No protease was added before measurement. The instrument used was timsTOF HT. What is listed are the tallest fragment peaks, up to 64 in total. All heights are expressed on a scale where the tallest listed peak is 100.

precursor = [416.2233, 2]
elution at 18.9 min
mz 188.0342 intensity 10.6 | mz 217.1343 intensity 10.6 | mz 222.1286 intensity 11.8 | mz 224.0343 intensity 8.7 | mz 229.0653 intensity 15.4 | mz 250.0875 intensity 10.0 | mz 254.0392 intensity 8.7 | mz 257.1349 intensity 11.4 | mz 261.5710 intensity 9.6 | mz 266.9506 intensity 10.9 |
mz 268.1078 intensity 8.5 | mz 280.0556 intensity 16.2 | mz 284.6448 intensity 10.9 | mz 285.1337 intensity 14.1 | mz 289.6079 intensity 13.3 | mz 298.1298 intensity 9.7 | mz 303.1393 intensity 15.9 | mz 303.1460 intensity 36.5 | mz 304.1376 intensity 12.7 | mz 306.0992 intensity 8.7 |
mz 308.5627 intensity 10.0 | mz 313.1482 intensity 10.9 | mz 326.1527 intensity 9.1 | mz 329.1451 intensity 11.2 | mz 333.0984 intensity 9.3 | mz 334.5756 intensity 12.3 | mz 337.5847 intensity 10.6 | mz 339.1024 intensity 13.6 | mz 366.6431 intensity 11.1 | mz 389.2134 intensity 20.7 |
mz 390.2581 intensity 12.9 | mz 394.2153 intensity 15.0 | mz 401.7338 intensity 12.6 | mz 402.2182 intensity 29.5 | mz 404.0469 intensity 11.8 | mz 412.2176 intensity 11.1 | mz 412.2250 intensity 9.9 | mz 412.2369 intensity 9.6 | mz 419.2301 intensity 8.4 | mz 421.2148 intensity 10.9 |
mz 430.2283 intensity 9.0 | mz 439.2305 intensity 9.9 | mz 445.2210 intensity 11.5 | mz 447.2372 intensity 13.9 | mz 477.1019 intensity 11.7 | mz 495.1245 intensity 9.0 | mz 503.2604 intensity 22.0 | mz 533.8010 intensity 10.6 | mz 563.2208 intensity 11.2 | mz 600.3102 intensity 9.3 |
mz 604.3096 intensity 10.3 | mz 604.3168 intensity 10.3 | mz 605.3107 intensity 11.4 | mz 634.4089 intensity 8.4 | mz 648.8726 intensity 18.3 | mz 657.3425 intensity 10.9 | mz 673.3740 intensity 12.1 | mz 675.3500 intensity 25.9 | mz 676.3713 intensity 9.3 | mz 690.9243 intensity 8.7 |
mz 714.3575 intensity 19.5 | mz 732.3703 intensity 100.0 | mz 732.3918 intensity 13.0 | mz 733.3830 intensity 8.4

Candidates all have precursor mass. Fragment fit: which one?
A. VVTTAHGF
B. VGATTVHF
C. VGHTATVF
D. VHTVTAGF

Choose B, VGATTVHF. Matching the b and y ions to the spectrum gives 1 for A, 7 for B, 2 for C and 1 for D.

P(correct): 0.99
Fragment ions: 285.13 [y2-H2O]; 303.15 [y2]; 402.22 [y3]; 412.22 [b5-H2O]; 430.23 [b5]; 439.23 [internal-TTVH]; 503.26 [y4]; 604.31 [y5]; 657.34 [y6-H2O]; 675.35 [y6]; 714.36 [y7-H2O]; 732.37 [y7]